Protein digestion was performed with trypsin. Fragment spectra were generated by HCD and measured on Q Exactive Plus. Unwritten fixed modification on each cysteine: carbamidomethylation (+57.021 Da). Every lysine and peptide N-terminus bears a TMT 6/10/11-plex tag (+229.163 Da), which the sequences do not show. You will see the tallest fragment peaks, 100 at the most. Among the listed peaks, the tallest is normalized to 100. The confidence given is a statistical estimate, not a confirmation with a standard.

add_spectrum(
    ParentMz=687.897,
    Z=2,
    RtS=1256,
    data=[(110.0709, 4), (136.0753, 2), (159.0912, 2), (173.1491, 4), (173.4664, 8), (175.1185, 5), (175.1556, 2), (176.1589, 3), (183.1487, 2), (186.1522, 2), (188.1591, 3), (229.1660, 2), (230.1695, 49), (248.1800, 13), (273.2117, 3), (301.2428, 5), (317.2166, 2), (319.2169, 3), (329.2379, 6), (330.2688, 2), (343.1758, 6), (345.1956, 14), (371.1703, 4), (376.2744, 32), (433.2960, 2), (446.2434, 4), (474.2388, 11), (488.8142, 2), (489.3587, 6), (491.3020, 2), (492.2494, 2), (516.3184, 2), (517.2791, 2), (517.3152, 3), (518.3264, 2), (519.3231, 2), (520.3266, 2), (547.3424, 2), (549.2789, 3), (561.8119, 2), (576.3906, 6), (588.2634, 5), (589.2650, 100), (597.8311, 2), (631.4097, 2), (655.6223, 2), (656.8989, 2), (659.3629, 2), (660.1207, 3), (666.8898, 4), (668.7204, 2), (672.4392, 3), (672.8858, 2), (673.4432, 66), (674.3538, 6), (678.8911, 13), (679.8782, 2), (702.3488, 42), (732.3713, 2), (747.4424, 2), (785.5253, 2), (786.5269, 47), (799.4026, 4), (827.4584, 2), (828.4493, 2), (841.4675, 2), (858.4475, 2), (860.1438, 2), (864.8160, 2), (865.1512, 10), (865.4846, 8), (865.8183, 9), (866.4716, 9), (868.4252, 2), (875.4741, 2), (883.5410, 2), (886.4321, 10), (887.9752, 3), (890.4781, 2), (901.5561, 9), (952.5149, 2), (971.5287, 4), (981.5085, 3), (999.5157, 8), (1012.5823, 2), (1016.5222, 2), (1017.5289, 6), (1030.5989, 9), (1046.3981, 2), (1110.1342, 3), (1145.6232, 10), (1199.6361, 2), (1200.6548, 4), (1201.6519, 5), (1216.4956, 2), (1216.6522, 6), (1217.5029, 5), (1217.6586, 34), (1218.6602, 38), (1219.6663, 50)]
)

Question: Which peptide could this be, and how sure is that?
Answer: DEDLPSLK (prob. 0.99)

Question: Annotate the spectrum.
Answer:
  230.1695 tag ion
  345.1956 b(1)
  376.2744 y(1)
  446.2434 a(2)
  474.2388 b(2)
  489.3587 y(2)
  576.3906 y(3)
  589.2650 b(3)
  673.4432 y(4)
  674.3538 a(4)
  678.8911 parent-H2O++
  702.3488 b(4)
  786.5269 y(5)
  799.4026 b(5)
  868.4252 b(6)-H2O
  883.5410 y(6)-H2O
  886.4321 b(6)
  901.5561 y(6)
  971.5287 a(7)
  981.5085 b(7)-H2O
  999.5157 b(7)
  1012.5823 y(7)-H2O
  1030.5989 y(7)

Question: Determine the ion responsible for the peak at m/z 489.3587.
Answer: Identity of m/z 489.3587: y(2) - the last 2 residues (LK), charge 1+.

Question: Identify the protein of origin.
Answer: HMG box domain-containing protein (CTHT_0009550, G0S0C7, Chaetomium thermophilum), residues 155 to 162.

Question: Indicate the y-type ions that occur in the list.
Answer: y1, y2, y3, y4, y5, y6 and y7.